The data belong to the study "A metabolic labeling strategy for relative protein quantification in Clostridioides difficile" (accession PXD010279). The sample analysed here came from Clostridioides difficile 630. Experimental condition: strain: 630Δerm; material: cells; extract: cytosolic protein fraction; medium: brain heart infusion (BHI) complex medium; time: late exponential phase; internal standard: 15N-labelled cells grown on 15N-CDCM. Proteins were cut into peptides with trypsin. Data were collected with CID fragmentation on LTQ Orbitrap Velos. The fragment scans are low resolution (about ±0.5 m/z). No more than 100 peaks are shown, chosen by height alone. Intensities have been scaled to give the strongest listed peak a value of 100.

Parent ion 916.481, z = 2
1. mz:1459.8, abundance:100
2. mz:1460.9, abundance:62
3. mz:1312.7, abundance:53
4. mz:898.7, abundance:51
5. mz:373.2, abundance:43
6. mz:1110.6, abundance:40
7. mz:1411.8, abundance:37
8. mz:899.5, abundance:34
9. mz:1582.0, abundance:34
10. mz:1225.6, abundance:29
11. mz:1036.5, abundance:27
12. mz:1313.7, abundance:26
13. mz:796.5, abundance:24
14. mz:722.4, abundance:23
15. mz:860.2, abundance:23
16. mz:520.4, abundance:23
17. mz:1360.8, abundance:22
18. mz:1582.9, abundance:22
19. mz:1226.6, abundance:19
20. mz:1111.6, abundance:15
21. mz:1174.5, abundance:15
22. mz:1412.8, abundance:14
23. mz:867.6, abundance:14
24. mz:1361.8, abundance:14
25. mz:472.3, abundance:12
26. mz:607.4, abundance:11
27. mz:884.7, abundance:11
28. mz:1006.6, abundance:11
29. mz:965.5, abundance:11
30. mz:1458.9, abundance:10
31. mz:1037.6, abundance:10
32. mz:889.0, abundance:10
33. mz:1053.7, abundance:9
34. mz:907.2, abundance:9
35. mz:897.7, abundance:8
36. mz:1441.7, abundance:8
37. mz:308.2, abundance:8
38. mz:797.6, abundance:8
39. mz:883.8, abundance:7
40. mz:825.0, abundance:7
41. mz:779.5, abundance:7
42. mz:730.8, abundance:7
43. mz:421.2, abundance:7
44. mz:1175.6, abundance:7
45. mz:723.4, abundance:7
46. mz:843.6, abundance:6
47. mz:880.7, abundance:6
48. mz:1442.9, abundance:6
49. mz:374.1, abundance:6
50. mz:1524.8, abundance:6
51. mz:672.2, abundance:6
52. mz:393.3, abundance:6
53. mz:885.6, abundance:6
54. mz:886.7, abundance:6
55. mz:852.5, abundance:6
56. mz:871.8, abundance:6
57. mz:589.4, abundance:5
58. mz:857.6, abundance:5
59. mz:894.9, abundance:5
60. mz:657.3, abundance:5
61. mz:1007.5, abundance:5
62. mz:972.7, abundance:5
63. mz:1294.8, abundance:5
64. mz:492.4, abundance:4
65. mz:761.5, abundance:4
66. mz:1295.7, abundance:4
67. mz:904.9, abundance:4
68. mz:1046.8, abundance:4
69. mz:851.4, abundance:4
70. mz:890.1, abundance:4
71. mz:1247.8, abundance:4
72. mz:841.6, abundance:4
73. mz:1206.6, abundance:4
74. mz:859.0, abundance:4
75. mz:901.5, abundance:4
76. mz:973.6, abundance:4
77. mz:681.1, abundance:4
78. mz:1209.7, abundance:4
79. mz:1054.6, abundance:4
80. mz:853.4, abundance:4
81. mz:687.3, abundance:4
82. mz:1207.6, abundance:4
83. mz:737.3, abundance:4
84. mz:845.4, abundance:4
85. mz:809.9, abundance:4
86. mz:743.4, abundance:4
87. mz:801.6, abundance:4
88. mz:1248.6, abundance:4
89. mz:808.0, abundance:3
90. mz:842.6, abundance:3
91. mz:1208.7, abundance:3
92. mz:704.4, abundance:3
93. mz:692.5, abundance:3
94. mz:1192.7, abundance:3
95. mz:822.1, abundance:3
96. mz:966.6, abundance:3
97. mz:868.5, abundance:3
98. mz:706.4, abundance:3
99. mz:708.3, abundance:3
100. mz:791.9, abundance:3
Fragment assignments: 308.2: b3 | 373.2: y3 | 374.1: y3 13C | 393.3: a4 | 472.3: y4 | 492.4: a5 | 520.4: b5 | 589.4: b6-H2O | 607.4: b6 | 704.4: b7-H2O | 706.4: y14++ | 722.4: b7 | 723.4: b7 13C | 761.5: b8-H2O | 796.5: y7 | 797.6: y7 13C | 860.2: y17++ | 867.6: y8 | 868.5: y8 13C | 965.5: b10 | 966.6: b10 13C | 1036.5: b11 | 1037.6: b11 13C | 1053.7: y10 | 1054.6: y10 13C | 1110.6: y11 | 1111.6: y11 13C | 1225.6: y12 | 1226.6: y12 13C | 1294.8: y13-H2O | 1312.7: y13 | 1313.7: y13 13C | 1360.8: b14 | 1361.8: b14 13C | 1411.8: y14 | 1412.8: y14 13C | 1441.7: b15-H2O | 1442.9: b15-H2O 13C | 1459.8: b15 | 1460.9: b15 13C | 1524.8: y15 | 1582.0: y16 | 1582.9: y16 13C
Sequences that fit:
- IHGIVSN[Deamidated]GGEAPNIVPEK (0.99)
PTMs: deamidation on N7; Elemental formula: C80H130N22O27; Theoretical neutral mass: 1830.9476 Da; Bonds covered: 12 of 17; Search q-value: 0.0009; Protein: Peptidase M20 domain-containing protein 2 (CD630_30990, Q184T6); Precursor neutral mass: 1830.947 Da